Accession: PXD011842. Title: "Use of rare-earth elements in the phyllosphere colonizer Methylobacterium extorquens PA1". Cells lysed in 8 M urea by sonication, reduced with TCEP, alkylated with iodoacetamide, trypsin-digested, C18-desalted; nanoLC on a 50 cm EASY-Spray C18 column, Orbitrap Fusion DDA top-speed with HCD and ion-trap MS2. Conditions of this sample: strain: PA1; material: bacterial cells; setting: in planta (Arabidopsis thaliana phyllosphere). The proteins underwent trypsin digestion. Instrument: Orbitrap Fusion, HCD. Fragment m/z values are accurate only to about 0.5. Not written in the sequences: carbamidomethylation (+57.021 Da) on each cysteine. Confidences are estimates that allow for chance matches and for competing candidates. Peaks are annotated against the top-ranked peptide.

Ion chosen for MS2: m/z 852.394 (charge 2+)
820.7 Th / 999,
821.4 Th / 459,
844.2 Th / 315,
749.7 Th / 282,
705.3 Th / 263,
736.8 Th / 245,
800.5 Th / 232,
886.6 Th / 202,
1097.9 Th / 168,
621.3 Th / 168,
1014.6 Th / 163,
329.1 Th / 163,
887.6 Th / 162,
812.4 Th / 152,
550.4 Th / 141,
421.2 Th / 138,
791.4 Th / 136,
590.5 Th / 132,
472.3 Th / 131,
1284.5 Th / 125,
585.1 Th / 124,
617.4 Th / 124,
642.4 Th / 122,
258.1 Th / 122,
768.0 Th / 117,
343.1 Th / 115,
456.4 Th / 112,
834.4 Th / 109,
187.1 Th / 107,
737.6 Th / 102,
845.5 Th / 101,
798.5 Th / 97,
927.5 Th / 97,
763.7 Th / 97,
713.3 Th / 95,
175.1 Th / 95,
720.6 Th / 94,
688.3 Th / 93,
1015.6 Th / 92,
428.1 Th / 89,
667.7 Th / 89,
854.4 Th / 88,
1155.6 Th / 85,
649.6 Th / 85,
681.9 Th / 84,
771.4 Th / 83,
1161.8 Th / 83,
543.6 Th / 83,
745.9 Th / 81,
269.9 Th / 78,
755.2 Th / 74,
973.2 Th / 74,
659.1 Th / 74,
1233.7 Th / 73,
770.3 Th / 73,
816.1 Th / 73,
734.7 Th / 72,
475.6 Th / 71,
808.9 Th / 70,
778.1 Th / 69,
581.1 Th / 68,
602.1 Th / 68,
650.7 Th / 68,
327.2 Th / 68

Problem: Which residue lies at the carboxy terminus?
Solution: Arginine (R).

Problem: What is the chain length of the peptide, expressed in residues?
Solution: Residues: 14.

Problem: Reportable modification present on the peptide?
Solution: Yes (oxidation on M6).

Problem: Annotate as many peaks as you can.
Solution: 421.2: y3 +FVR; 550.4: y4 +E; 621.3: y5 +A; 886.6: y7 +HQ; 1014.6: y8 +Q; 1161.8: y9 +M(+15.99); 472.3: b4; 642.4: b11(2+); 800.5: b7-H2O; 927.5: a8; 1015.6: y8 iso1

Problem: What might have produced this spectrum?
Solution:
1) DVQEAM(+15.99)QHQAEFVR (confidence 99%)

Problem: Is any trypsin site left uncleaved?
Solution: There are none.